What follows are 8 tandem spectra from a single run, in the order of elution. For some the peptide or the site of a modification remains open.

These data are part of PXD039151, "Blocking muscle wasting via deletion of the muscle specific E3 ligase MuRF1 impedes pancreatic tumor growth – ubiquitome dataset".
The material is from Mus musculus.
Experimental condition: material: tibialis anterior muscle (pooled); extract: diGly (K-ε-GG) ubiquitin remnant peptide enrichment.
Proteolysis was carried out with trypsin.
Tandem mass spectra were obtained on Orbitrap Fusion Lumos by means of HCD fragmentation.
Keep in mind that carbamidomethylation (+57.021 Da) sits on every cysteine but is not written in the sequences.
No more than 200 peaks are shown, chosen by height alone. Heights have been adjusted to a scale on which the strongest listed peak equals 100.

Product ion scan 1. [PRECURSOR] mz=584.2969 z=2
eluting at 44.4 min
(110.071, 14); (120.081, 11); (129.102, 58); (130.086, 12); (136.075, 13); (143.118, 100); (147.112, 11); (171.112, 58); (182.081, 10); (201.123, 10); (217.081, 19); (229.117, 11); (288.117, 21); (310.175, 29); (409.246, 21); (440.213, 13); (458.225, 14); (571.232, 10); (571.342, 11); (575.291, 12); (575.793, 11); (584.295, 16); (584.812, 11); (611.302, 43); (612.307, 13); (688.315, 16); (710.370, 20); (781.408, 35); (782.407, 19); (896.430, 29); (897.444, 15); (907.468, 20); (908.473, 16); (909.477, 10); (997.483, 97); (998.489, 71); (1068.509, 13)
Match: no reliable match

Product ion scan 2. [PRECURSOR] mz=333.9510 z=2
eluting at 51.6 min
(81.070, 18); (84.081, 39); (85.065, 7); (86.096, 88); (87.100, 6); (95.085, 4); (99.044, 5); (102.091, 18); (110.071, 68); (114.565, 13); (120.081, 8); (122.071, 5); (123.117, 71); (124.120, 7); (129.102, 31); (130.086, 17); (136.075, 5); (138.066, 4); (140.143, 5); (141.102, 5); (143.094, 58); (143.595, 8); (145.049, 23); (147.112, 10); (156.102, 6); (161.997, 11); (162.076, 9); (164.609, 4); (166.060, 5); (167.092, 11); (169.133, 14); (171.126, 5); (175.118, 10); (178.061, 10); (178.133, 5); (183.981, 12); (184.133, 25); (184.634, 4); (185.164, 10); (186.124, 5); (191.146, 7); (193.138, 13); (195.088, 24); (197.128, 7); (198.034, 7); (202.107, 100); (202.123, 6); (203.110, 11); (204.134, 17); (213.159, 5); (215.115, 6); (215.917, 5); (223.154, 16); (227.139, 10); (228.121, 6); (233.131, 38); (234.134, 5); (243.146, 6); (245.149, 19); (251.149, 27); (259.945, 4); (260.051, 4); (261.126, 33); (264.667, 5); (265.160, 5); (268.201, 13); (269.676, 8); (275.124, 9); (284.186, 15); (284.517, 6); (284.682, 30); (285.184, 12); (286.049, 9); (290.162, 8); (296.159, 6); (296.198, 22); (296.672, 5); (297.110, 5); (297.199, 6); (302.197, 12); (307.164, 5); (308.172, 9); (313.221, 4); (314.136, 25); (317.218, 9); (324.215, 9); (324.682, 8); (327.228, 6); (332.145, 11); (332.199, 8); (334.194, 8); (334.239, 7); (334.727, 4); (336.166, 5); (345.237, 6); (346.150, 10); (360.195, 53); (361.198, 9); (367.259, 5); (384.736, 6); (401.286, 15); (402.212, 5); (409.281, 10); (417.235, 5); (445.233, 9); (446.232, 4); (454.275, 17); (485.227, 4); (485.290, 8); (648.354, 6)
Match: not identified

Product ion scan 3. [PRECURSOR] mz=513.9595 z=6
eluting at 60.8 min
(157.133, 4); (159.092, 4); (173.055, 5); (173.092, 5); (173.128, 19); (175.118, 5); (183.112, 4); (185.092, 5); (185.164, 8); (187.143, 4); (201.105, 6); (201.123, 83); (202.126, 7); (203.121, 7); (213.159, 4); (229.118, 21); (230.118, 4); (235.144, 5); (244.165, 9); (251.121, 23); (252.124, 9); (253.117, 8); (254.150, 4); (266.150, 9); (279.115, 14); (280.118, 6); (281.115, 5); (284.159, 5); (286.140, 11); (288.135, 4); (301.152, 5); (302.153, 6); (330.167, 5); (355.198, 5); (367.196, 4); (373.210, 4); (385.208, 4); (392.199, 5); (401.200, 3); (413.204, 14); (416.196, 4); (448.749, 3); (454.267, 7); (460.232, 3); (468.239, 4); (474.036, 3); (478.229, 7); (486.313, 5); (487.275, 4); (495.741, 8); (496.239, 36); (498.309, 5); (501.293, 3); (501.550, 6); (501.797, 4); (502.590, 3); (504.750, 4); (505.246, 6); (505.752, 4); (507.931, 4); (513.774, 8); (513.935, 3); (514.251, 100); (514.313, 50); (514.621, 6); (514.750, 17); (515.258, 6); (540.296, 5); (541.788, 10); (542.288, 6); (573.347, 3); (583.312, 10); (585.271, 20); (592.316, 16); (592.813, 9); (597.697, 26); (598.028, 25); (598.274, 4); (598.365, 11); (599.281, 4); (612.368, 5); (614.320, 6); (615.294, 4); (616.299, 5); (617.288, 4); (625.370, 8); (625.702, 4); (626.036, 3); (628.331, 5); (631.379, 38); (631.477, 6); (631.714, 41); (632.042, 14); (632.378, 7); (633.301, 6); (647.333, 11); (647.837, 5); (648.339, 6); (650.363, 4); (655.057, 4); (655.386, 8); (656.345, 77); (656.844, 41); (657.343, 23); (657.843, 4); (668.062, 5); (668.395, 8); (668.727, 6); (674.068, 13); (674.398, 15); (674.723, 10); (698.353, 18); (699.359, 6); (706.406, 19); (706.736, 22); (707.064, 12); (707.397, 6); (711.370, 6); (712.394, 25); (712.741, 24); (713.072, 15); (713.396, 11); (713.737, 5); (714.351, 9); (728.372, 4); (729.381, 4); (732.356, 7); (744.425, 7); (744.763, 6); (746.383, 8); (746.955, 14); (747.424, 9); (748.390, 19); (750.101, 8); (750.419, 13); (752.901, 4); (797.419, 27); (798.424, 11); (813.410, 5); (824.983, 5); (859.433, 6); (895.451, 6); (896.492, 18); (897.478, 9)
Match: none found

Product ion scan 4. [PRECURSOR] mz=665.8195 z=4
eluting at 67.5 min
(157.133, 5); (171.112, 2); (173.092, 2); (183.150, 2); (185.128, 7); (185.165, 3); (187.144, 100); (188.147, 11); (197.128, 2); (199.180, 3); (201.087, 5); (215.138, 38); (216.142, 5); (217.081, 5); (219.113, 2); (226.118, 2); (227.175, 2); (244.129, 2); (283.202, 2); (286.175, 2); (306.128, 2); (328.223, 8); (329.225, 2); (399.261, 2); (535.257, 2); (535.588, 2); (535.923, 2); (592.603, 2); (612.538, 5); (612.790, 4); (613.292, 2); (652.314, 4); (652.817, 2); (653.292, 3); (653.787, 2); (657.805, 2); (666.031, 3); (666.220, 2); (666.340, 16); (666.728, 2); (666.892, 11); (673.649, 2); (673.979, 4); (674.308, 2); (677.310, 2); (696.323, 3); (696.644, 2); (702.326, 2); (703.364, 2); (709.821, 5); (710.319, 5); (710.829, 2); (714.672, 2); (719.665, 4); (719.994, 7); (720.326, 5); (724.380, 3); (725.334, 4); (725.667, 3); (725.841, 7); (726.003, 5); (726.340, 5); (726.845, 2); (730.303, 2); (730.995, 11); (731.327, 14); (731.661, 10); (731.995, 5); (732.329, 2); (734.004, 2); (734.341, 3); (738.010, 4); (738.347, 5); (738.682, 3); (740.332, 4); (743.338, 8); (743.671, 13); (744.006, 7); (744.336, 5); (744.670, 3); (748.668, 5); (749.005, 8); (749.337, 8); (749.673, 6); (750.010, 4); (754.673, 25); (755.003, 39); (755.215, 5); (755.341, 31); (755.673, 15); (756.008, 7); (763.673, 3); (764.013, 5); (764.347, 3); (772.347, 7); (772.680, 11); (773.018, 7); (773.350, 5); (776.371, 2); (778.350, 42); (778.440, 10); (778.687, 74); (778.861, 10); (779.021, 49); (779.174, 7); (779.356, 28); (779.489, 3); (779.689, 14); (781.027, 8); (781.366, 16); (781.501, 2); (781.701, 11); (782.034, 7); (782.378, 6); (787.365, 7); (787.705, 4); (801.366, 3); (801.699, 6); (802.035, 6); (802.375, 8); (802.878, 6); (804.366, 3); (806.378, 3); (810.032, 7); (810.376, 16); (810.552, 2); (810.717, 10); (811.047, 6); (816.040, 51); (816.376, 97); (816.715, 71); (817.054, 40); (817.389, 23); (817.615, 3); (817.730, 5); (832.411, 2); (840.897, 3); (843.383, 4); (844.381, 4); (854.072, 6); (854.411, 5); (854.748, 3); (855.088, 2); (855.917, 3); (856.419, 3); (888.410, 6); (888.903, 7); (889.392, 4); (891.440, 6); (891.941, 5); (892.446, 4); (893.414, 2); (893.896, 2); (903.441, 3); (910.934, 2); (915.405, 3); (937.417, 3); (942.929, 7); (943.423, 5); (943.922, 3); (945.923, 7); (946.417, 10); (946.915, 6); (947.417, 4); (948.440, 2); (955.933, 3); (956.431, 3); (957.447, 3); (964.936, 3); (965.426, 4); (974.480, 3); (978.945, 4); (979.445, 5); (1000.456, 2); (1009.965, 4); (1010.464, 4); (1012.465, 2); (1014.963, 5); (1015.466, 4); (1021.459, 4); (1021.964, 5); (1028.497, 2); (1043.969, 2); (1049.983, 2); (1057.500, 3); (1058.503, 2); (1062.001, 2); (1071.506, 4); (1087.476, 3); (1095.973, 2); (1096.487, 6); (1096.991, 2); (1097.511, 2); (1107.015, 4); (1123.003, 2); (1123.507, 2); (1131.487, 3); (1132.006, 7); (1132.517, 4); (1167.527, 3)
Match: no confident match

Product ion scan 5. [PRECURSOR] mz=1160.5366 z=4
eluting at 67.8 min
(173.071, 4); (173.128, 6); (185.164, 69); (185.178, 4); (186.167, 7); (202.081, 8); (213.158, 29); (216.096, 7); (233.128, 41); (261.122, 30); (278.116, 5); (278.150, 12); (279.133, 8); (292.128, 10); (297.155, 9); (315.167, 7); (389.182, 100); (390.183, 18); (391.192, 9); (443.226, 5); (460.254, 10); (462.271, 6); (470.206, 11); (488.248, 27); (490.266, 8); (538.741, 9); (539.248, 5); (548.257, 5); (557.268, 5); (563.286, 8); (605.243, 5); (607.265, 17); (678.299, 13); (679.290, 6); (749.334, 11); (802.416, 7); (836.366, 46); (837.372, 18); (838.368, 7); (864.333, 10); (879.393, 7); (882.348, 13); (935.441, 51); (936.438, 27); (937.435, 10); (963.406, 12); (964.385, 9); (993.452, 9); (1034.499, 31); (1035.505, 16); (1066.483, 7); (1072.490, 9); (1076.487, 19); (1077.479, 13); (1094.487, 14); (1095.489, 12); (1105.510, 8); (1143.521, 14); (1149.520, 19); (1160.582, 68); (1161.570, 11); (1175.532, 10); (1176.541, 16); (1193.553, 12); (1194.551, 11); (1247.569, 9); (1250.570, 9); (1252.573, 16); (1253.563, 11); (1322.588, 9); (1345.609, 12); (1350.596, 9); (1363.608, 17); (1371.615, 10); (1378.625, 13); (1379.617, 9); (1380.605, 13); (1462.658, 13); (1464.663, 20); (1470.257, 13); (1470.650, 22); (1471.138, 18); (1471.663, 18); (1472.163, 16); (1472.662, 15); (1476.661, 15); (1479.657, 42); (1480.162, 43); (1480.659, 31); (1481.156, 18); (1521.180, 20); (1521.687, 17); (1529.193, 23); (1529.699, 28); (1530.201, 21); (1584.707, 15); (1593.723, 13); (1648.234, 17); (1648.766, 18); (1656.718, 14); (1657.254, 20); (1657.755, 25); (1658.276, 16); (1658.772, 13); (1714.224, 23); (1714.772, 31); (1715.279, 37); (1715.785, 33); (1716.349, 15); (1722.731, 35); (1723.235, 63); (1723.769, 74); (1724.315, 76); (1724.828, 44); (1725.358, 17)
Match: none found

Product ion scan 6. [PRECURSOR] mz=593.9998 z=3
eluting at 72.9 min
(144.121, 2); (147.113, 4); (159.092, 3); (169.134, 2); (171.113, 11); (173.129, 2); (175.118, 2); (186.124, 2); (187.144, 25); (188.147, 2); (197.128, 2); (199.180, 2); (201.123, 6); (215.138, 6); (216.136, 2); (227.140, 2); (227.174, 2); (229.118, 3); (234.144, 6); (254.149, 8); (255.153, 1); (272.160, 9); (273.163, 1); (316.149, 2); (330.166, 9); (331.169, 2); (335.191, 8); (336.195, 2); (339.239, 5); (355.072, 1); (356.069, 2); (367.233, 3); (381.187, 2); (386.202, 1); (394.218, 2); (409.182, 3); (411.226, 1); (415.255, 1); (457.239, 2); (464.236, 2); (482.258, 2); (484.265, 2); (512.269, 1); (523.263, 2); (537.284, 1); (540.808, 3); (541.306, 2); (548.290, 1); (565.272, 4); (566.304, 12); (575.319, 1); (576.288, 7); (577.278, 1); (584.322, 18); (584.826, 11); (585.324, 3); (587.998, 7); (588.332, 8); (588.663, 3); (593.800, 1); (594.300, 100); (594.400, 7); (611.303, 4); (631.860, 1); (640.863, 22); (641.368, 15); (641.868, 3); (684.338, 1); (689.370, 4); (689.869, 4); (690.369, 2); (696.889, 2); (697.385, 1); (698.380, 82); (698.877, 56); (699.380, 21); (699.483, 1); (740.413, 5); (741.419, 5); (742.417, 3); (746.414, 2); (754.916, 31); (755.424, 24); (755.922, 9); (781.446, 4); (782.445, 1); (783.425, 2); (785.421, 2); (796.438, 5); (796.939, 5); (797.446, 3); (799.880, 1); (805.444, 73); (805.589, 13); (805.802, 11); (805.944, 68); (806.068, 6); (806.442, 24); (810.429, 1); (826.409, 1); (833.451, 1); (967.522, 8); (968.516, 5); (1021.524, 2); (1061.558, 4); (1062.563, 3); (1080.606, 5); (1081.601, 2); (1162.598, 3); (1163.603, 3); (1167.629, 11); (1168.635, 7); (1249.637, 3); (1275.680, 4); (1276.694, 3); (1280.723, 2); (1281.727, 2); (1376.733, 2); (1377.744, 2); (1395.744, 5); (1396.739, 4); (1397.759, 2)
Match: unassigned

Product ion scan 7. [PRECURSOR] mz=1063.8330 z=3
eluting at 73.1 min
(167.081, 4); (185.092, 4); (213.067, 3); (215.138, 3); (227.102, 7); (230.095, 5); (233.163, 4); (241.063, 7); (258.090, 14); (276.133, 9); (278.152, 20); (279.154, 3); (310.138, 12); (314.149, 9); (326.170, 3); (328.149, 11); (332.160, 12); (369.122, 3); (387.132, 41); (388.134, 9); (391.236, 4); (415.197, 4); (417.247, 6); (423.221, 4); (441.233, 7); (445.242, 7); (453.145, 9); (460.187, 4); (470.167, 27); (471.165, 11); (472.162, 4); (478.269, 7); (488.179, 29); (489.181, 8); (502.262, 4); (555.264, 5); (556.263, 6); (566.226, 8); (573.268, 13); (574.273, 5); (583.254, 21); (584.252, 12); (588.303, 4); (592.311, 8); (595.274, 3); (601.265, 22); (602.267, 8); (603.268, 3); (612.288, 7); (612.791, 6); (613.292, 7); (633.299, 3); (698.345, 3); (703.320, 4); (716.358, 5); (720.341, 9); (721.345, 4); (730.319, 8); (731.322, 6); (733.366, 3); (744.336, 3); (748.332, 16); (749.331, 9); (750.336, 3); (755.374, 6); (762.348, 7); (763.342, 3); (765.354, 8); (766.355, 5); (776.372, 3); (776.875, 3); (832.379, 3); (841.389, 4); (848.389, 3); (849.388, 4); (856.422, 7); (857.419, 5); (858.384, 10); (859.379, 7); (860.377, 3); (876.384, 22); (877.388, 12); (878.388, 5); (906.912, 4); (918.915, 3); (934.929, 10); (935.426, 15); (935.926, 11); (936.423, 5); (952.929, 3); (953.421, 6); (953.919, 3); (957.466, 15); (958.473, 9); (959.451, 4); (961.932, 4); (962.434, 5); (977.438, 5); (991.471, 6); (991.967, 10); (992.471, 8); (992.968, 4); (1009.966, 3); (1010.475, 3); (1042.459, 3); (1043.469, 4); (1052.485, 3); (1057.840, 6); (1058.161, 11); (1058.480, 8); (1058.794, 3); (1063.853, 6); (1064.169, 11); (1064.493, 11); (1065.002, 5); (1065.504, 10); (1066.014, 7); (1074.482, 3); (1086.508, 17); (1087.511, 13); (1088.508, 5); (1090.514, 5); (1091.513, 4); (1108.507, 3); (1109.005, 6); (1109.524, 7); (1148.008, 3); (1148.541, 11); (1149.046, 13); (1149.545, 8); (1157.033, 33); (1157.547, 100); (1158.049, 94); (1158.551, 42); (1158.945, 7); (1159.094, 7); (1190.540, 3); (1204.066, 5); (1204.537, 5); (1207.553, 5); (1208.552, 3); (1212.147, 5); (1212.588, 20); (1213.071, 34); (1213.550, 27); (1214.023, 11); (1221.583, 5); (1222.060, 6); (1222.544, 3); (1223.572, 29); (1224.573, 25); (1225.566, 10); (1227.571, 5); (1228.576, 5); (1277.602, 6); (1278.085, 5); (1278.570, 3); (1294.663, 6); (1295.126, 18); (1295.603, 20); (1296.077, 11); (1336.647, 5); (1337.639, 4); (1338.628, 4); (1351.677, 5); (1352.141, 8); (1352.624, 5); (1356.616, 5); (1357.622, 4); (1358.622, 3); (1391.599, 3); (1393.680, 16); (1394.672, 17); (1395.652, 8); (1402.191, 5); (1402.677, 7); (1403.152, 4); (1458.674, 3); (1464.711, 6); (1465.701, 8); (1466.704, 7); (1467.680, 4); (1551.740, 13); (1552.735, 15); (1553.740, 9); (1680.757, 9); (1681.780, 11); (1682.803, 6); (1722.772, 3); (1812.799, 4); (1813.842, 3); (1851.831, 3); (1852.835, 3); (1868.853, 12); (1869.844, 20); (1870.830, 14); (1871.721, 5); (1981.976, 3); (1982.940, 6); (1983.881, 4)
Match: no confident match
A peptide near this m/z would explain some peaks: CPETLFQPSFIGMESAGIHETTYNSIMK/3 at m/z 1063.50, with 258.09 b(2)+, 278.15 y(2)+, 387.13 b(3)+, 391.24 y(3)+, 478.27 y(4)+, 488.18 b(4)+, 592.31 y(5)+, 601.27 b(5)+, 748.33 b(6)+, 755.37 y(6)+, 856.42 y(7)+, 957.47 y(8)+, 1086.51 y(9)+, 1207.55 b(10)+, 1223.57 y(10)+, 1393.68 y(12)+, 1464.71 y(13)+, 1551.74 y(14)+, 1852.84 b(17)+, 1868.85 y(17)+

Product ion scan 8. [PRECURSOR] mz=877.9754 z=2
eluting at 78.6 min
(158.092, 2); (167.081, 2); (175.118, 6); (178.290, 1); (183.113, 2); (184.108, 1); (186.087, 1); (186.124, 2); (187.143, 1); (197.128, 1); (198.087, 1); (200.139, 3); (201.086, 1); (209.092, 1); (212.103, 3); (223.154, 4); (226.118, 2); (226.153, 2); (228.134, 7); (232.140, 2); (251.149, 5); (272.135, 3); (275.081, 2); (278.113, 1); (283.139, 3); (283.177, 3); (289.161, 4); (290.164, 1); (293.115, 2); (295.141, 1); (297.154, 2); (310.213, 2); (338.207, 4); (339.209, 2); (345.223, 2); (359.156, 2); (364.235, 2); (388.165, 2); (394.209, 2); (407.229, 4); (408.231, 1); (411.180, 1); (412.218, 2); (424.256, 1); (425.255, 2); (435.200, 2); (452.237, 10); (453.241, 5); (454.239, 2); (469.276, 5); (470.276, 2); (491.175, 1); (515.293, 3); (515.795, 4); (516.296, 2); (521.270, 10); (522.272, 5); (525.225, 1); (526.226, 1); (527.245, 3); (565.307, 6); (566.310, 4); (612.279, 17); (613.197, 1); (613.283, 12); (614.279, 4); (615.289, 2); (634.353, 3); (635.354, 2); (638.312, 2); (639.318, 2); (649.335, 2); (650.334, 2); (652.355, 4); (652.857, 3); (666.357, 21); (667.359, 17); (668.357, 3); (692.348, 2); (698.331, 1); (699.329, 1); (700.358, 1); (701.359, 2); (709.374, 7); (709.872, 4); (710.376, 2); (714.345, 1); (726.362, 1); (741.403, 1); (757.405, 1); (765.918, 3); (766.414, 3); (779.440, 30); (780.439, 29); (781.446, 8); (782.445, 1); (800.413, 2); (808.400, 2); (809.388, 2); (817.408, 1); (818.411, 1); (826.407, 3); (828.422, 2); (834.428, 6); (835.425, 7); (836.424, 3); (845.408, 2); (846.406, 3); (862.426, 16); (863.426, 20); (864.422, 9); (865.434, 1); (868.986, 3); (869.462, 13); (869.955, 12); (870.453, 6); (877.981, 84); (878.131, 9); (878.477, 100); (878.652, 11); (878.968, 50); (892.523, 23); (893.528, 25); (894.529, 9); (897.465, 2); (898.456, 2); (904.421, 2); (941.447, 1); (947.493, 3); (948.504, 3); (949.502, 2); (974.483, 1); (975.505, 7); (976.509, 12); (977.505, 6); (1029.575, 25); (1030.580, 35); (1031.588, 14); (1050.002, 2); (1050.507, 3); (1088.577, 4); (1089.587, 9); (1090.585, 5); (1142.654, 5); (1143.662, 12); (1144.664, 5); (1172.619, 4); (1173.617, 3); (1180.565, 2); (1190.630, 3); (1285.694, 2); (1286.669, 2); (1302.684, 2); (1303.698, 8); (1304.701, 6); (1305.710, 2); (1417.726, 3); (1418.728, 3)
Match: no reliable match